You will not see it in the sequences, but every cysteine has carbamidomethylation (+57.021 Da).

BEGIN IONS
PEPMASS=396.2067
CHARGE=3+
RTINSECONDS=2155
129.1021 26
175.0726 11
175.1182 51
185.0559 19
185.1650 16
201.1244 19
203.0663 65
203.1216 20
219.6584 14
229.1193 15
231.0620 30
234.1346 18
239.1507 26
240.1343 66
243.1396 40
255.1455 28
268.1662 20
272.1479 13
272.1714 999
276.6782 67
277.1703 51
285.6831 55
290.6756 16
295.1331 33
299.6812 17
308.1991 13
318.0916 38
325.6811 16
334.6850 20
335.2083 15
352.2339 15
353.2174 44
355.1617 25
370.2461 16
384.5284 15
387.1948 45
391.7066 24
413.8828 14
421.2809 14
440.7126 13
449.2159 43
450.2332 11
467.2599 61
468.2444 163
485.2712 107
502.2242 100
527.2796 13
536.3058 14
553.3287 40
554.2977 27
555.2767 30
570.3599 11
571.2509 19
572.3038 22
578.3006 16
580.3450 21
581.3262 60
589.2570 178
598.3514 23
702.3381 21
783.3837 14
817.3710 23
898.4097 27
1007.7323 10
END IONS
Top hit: QKIDISDDPR (secure, 99%)
Theoretical neutral mass: 1185.5990 Da | Error: -0.6 ppm | Share of listed intensity explained: 81% | Protein: Ribosome-associated molecular chaperone sks2 (sks2, Q10284) | Position in protein: 251-260 | Protein's organism: Schizosaccharomyces pombe | Neutral mass: 1185.598 Da
Peak assignments: y1 175.12; y2 272.17; y3 387.19; y4 502.22; y5 589.26; y5++ 295.13; y6 702.34; y7 817.37; b3 370.25; b4 485.27; b4++ 243.14; b5 598.35; b5++ 299.68; y2-NH3 255.15; y5-H2O 571.25; b2-H2O 239.15; b2-NH3 240.13; b3-H2O 352.23; b3-NH3 353.22; b4-H2O 467.26; b4-NH3 468.24; b4-H2O++ 234.13; b5-H2O 580.35; b5-NH3 581.33; b5-H2O++ 290.68; b6-NH3++ 334.69; b7-NH3 783.38; b7-H2O++ 391.71; b8-NH3 898.41; b8-H2O++ 449.22; a5 570.36; int SD-CO 175.07; int SD-H2O 185.06; int IS 201.12; int SD 203.07; int ID 229.12; int DD 231.06; int SDD 318.09

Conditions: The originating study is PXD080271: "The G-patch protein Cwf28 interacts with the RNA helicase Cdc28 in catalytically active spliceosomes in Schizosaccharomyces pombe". Sampled organism(s): Schizosaccharomyces pombe. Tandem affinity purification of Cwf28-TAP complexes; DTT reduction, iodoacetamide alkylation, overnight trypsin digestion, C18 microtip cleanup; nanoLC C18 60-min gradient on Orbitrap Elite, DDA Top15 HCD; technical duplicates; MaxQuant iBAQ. The sample: strain: h- cwf28-TAP::KanMX4; genotype: Cwf28 C-terminally TAP-tagged; material: tandem affinity purification eluate from cells; treatment: bait: Cwf28-TAP; medium: YE + 5S, 32 °C; extract: tandem affinity purification, tryptic digest. Protein digestion was performed with trypsin. Fragmentation: HCD; instrument: LTQ Orbitrap Elite.